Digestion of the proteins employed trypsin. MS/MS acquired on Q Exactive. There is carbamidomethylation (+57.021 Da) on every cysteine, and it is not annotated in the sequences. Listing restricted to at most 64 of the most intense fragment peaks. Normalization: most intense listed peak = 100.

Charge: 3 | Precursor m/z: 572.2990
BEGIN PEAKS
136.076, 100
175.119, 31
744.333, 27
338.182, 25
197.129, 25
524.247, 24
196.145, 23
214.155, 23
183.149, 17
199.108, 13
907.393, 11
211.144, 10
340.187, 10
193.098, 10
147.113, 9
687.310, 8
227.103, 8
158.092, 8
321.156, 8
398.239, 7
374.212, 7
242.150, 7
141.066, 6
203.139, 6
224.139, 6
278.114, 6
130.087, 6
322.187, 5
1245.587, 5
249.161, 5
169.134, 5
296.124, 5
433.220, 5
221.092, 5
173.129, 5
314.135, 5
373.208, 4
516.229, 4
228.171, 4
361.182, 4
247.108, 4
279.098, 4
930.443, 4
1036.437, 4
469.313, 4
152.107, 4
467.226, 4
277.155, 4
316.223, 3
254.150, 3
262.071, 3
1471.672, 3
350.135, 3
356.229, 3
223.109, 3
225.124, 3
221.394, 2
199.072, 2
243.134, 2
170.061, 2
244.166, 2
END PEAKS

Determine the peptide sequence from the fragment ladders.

A precursor at m/z 572.2990 with charge 3+ means a neutral mass of 1713.875 Da.

y ions: C-terminus first, starting mass water plus a proton (19.018):
y1 175.119: +156.101 = R
y2 338.182: +163.063 = Y
y3 467.226: +129.044 = E
y4 524.247: +57.021 = G
y5 687.310: +163.063 = Y
y6 744.333: +57.023 = G
y7 907.393: +163.060 = Y
y8 1036.437: +129.044 = E
Going from the last y ion to the whole peptide (MH+): 678.45 = an unresolved gap

b series, reading in from the N-terminus, initial value a proton (1.007):
b2 228.171: +227.164 = a gap that could be K + V
b3 356.229: +128.058 = Q
b4 469.313: +113.084 = L/I

Across the two ladders, b 469.313 to the complement of y 1036.437: 210.14 = a gap that could be L/I + P

That gives [gap 227.164]QL[gap 210.14]EYGYGEYR; these steps do not settle the rest. Mass does not tell L from I, so L stands for either.

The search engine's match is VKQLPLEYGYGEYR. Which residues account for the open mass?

VK accounts for the 227.164 gap (calc. 227.163).
PL accounts for the 210.14 gap (calc. 210.137).
Whole peptide: calculated 1713.873 Da, measured 1713.875.

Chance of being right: 99%
What each peak is:
136.08  immonium Y
158.09  y1-NH3
175.12  y1
193.10  int. YG-CO
211.14  b2-NH3
214.16  int. QL-CO
221.09  int. YG
225.12  int. LE-H2O
228.17  b2
242.15  int. QL
243.13  int. LE
278.11  int. GYG
321.16  y2-NH3
338.18  y2
340.19  int. PLE
350.14  int. EYG
356.23  b3
467.23  y3
469.31  b4
524.25  y4
687.31  y5
744.33  y6
907.39  y7
1036.44  y8